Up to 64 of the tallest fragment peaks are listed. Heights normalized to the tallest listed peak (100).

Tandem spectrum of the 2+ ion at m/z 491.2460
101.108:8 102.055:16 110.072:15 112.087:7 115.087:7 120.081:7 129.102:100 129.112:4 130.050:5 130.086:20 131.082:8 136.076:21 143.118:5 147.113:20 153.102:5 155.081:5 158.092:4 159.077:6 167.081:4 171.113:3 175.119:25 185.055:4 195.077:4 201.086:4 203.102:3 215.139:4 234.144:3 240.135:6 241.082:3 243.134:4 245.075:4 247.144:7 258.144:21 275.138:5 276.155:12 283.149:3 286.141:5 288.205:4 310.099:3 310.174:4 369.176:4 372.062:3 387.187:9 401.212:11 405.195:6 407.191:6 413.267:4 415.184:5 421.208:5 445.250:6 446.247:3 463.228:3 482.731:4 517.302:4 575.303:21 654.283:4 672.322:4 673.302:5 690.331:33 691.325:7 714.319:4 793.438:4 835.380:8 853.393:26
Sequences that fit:
1. KYN(deam)GLEEK [firm, 99%]
Mass error: -4.1 ppm
Intensity explained: 60%
Cleavages seen: 6 of 7
Taxon: Homo sapiens
Measured neutral mass: 980.477 Da
Peak labels:
- y1, 147.113
- y2, 276.155
- y3, 405.195
- y5, 575.303
- y6, 690.331
- y7, 853.393
- b3, 407.191
- b7, 835.380
- y1-H2O, 129.102
- y1-NH3, 130.086
- y2-H2O, 258.144
- y3-H2O, 387.187
- y6-H2O, 672.322
- y6-NH3, 673.302
- b2-NH3, 275.138
- a1, 101.108
- p-NH3++, 482.731
- internal N(deam)GL, 286.141
- internal N(deam)GLE, 415.184
- imm E, 102.055
- imm Y, 136.076

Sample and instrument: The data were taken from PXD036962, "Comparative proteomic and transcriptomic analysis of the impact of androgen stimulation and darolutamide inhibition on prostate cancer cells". The analysed material came from Homo sapiens. The sample: strain: VCaP; material: prostate cancer cell line. The proteins underwent trypsin digestion. Precursors were fragmented using HCD; instrument: Q Exactive Plus.